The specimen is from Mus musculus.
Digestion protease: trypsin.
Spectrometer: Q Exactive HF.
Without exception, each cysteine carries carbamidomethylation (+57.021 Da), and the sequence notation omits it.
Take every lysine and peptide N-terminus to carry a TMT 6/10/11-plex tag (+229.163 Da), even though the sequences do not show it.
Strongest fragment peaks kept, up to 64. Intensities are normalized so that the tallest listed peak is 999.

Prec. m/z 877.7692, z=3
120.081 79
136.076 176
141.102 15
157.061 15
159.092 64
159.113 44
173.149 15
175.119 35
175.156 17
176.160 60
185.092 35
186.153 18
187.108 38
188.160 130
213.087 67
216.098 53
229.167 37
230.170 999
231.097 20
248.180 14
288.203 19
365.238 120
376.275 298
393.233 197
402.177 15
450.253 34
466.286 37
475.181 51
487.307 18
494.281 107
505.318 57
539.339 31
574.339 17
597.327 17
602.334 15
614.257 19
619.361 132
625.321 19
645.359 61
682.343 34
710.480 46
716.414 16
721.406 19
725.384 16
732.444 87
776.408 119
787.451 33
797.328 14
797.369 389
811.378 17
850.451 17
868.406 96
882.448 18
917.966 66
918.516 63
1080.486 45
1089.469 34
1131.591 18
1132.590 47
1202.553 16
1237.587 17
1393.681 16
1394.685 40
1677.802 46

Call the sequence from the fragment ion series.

Precursor m/z 877.7692, charge 3+, neutral mass 2630.286 Da.

Here is the y series, read from the C-terminus and starting from water plus a proton (19.018):
y1 376.275: +357.257 = K(+229.16)
y2 505.318: +129.043 = E
y3 619.361: +114.043 = N
y4 732.444: +113.083 = L/I
y5 918.516: +186.072 = W
Whole peptide (MH+) minus the last y ion: 1712.78 = a gap, not read here

b ladder (N-terminus first), start = proton (1.007):
b1 393.233: +392.226 = Y with the terminal +229.16
b2 494.281: +101.048 = T
b3 625.321: +131.040 = M
b4 682.343: +57.022 = G
b5 797.369: +115.026 = D
b6 868.406: +71.037 = A
b8 1080.486: +212.080 = possibly D + P (order not shown)

From b 1080.486, y 918.516 and the neutral mass: 633.30 = a gap, not read here

Sequence with mass gaps: YTMGDA[212.080 Da][633.30 Da]WLNEK. Leu and Ile weigh the same, so both are written L.

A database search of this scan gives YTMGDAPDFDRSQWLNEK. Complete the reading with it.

- PD: calculated 212.080, observed 212.080
- FDRSQ: calculated 633.287, observed 633.30
Peptide mass: 2630.284 Da (calculated).

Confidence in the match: 0.99
Marked peaks:
120.081	Imm-F
136.076	Imm-Y
159.092	Imm-W
185.092	PD-CO internal
213.087	PD internal
216.098	SQ internal
230.170	cleaved tag
365.238	a1
376.275	y1
393.233	b1
402.177	SQW internal
466.286	a2
475.181	PDFD internal
487.307	y2-H2O
494.281	b2
505.318	y2
597.327	a3
602.334	y3-NH3
619.361	y3
625.321	b3
645.359	y8²⁺
682.343	b4
732.444	y4
776.408	y10²⁺
797.369	b5
868.406	b6
882.448	y12²⁺
917.966	y13²⁺
918.516	y5
1080.486	b8